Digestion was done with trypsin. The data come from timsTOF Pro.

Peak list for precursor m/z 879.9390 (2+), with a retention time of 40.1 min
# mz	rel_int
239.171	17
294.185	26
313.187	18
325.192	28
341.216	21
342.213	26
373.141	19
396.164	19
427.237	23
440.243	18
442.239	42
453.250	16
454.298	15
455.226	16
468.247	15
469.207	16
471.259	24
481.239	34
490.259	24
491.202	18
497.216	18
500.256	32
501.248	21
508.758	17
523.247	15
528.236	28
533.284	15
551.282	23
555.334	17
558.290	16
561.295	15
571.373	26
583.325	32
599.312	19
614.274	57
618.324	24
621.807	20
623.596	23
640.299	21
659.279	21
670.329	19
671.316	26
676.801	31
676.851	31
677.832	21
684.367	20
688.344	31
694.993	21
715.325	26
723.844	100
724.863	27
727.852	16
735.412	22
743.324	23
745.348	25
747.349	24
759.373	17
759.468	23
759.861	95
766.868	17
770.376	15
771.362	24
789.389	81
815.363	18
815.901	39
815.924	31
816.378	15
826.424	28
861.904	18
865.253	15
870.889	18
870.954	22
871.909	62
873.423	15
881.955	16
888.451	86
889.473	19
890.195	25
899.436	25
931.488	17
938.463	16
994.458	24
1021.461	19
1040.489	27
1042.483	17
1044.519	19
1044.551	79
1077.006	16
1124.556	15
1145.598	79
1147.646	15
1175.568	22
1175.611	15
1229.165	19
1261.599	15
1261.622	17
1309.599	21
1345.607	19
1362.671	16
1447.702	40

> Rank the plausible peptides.
GALAGEDTGVVTHEQFK
Estimated probability: 0.99

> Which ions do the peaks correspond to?
294.185: y2
313.187: b4
481.239: b6-H2O
551.282: y4
614.274: b7
621.807: y11-H2O++
670.329: y5-H2O
671.316: y5-NH3
688.344: y5
715.325: b8
723.844: y13++
759.373: y14++
789.389: y6
815.901: y15++
888.451: y7
1044.551: y9
1145.598: y10
1447.702: b15-H2O

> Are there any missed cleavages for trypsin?
No.

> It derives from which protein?
Serine/threonine-protein kinase PAK 6 (PAK6, Q9NQU5), residues 375 to 391.